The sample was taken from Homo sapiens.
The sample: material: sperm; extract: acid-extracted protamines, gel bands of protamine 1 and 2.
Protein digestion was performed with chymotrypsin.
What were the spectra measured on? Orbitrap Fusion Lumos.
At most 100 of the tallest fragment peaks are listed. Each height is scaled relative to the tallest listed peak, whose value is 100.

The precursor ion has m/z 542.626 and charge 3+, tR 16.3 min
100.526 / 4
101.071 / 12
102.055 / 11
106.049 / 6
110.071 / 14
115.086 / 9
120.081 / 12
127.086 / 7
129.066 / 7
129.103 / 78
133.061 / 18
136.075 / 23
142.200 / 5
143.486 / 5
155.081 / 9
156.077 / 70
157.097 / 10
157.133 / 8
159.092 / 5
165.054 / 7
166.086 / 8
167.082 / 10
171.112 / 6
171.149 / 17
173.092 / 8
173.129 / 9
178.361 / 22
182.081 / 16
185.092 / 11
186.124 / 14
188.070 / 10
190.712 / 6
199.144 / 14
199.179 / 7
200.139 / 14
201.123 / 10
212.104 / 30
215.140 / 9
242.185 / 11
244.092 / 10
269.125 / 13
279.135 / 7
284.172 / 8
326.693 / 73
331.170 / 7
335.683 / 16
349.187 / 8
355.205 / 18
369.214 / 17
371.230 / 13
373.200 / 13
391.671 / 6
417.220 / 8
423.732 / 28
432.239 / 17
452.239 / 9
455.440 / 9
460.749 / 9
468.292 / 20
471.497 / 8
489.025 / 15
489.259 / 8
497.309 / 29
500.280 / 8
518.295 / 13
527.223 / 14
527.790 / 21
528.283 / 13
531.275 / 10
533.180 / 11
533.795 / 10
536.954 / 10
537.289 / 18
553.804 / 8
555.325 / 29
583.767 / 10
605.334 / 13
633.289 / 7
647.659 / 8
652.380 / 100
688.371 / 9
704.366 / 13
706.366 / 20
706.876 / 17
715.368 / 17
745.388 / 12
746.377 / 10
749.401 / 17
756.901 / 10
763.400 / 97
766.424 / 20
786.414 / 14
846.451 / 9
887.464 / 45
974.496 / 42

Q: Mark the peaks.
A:
y1 +H	156.077
y2 +K	284.172
y3 +A	355.205
y4 +I	468.292
y5 +S	555.325
y6 +P	652.380
y6++	326.693
y7 +N	766.424
y8++ +P	432.239
y9++ +G	460.749
y14++	749.401
b2 +KL	242.185
b3 +E	371.230
b4 +F	518.295
b5 +S	605.334
b6 +T	706.366
b7 +G	763.400
b9 +PN	974.496
y8-NH3	846.451
y8-NH3++	423.732
y9-NH3++	452.239
b4-H2O	500.280
b6-H2O	688.371
b7-H2O	745.388
b7-NH3	746.377
b7-H2O++	373.200
p-NH3+++	536.954
int GP-CO	127.086
int GP	155.081
int PS-CO	157.097
int PS-H2O	167.082
int SI-CO	173.129
int PS	185.092
int AK	200.139
int SI	201.123
int PN	212.104
int GPN	269.125
int PSIA	369.214
int PSIAK	497.309
E immonium	102.055
H immonium	110.071
F immonium	120.081
p-NH3+++ isotope	537.289

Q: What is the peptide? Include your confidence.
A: KLEFSTGPNPSIAKH
Posterior probability: 99%